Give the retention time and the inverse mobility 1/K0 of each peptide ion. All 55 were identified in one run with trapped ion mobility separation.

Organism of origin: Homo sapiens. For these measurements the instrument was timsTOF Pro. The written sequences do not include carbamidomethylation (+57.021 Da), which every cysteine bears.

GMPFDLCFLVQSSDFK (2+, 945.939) RT 101.5 min; 1/K0 = 1.138
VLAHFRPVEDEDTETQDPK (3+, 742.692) RT 36.2 min; 1/K0 = 0.935
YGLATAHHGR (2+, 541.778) RT 4.6 min; 1/K0 = 0.886
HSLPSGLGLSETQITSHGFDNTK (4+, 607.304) RT 55.3 min; 1/K0 = 0.903
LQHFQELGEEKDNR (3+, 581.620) RT 27.1 min; 1/K0 = 0.867
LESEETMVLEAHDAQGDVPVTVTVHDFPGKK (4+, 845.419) RT 63.8 min; 1/K0 = 1.075
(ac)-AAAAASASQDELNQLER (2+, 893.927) RT 67.7 min; 1/K0 = 1.167
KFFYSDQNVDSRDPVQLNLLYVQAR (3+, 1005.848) RT 75.0 min; 1/K0 = 1.076
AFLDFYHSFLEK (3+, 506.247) RT 83.7 min; 1/K0 = 0.836
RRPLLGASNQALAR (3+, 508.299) RT 26.0 min; 1/K0 = 0.830
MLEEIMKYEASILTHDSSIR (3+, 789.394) RT 88.2 min; 1/K0 = 1.021
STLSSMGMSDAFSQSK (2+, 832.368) RT 54.7 min; 1/K0 = 1.069
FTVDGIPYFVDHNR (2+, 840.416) RT 68.7 min; 1/K0 = 1.101
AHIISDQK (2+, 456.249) RT 1.3 min; 1/K0 = 0.802
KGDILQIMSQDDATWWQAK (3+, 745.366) RT 83.3 min; 1/K0 = 0.974
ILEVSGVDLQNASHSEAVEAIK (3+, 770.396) RT 63.6 min; 1/K0 = 1.049
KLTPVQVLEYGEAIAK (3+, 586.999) RT 73.8 min; 1/K0 = 0.898
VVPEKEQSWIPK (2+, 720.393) RT 39.8 min; 1/K0 = 1.015
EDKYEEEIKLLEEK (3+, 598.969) RT 53.4 min; 1/K0 = 0.892
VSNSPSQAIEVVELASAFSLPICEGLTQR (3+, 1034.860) RT 108.3 min; 1/K0 = 1.068
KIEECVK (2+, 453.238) RT 3.1 min; 1/K0 = 0.800
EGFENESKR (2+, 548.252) RT 4.9 min; 1/K0 = 0.850
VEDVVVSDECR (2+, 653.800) RT 33.3 min; 1/K0 = 0.955
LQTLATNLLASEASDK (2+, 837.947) RT 64.5 min; 1/K0 = 1.106
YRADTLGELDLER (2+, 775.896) RT 51.6 min; 1/K0 = 1.040
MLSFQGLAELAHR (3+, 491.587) RT 72.5 min; 1/K0 = 0.815
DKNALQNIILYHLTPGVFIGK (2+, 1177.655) RT 91.5 min; 1/K0 = 1.287
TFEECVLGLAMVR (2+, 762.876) RT 83.4 min; 1/K0 = 1.052
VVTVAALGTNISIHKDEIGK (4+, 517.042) RT 54.9 min; 1/K0 = 0.838
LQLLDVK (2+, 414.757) RT 51.4 min; 1/K0 = 0.782
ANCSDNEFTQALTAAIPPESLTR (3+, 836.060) RT 84.7 min; 1/K0 = 1.080
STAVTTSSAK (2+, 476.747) RT 0.0 min; 1/K0 = 0.792
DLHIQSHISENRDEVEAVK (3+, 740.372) RT 38.2 min; 1/K0 = 0.980
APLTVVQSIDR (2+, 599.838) RT 50.5 min; 1/K0 = 0.921
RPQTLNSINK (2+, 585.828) RT 17.0 min; 1/K0 = 0.892
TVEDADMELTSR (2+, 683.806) RT 40.5 min; 1/K0 = 0.953
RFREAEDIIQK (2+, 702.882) RT 29.0 min; 1/K0 = 1.027
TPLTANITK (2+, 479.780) RT 32.9 min; 1/K0 = 0.823
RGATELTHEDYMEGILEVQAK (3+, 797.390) RT 60.2 min; 1/K0 = 0.977
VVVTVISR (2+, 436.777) RT 38.4 min; 1/K0 = 0.799
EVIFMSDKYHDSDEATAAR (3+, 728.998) RT 41.8 min; 1/K0 = 0.932
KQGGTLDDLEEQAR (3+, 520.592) RT 35.7 min; 1/K0 = 0.816
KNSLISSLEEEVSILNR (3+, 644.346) RT 87.7 min; 1/K0 = 0.899
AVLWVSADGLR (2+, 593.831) RT 65.5 min; 1/K0 = 0.942
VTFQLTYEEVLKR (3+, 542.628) RT 65.6 min; 1/K0 = 0.823
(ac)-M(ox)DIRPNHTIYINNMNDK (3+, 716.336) RT 46.2 min; 1/K0 = 0.910
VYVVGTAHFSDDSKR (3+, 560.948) RT 32.9 min; 1/K0 = 0.867
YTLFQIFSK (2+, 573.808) RT 82.9 min; 1/K0 = 0.896
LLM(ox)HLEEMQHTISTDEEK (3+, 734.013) RT 47.0 min; 1/K0 = 0.965
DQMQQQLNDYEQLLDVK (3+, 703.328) RT 84.7 min; 1/K0 = 0.928
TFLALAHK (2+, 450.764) RT 35.3 min; 1/K0 = 0.831
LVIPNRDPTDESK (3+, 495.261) RT 33.7 min; 1/K0 = 0.793
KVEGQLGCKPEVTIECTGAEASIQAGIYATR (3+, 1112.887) RT 61.6 min; 1/K0 = 1.124
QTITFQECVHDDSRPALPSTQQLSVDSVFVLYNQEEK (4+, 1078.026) RT 85.2 min; 1/K0 = 1.067
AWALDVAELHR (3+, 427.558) RT 58.9 min; 1/K0 = 0.766